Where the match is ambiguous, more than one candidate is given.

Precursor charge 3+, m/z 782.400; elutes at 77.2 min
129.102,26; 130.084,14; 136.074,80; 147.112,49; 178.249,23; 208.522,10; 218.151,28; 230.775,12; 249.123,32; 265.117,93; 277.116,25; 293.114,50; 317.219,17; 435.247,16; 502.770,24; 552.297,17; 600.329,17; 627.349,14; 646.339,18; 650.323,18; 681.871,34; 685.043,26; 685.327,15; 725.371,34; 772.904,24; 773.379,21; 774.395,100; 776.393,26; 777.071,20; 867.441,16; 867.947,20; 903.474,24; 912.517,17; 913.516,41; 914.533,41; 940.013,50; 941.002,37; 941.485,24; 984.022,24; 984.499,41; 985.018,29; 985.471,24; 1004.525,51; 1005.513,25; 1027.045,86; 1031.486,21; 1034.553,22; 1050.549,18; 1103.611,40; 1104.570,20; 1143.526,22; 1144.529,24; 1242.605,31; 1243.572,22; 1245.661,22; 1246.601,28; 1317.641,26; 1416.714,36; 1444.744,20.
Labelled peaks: [(265.117, "a2"), (1027.045, "y19(2+)"), (136.074, "immonium Y"), (1004.525, "y9"), (293.114, "b2"), (940.013, "y17(2+)"), (147.112, "y1"), (1103.611, "y10"), (1242.605, "b11"), (218.151, "y2"), (776.393, "precursor-H2O(3+)"), (129.102, "y1-H2O"), (1144.529, "b10 iso1"), (903.474, "y8"), (502.770, "y9(2+)"), (1143.526, "b10"), (646.339, "y6"), (552.297, "y10(2+)"), (317.219, "y3"), (130.084, "y1-NH3")]
Likeliest peptide: YESSPSHIELVVTEKEEAVAK
How sure: very strong, 99%
Close rivals: none
Modifications: none
Elemental formula: C103H165N25O37
Calculated monoisotopic mass: 2344.1798 Da
Matched intensity: 43%
Cleavages seen: 10 of 20
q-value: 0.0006
Stretches of unproven order: Y1-E2, P5-L10, E14-K15, E16-A18

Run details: Conditions of this sample: organism: Saccharomyces cerevisiae. Proteolytic enzyme: trypsin. Acquired with HCD fragmentation.